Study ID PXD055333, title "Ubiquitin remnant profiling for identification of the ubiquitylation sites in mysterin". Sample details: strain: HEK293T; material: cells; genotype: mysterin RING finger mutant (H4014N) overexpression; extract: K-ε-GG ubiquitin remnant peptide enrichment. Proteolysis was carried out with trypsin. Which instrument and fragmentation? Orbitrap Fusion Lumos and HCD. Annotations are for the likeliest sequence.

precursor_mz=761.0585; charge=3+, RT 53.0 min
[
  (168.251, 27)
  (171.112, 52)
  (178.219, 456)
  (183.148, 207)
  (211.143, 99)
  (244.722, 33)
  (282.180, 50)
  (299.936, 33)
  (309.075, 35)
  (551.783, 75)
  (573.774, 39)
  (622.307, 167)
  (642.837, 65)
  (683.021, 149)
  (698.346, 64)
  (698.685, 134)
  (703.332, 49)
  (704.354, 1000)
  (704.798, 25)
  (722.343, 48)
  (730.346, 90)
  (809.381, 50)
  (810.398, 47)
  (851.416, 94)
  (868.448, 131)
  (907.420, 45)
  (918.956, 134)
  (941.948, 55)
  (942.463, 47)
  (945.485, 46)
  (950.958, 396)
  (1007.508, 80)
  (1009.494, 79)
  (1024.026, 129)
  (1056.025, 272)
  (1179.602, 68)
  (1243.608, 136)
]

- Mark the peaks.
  [(722.343, "y6"), (809.381, "y7"), (1009.494, "y9"), (573.774, "y10++"), (1243.608, "y11"), (622.307, "y11++"), (730.346, "y13++"), (851.416, "y14++"), (950.958, "y16++"), (1007.508, "y17++"), (1056.025, "y18++"), (704.354, "y18+++"), (171.112, "b2"), (1179.602, "y11-CH4SO"), (698.346, "y13-CH4SO++"), (918.956, "y16-CH4SO++"), (941.948, "y16-H2O++"), (1024.026, "y18-CH4SO++"), (282.180, "internal PIA")]

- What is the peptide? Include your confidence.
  {"AVPIAQK[+114.0429]SEPHSLSSEALM[+15.9949]R": 0.99}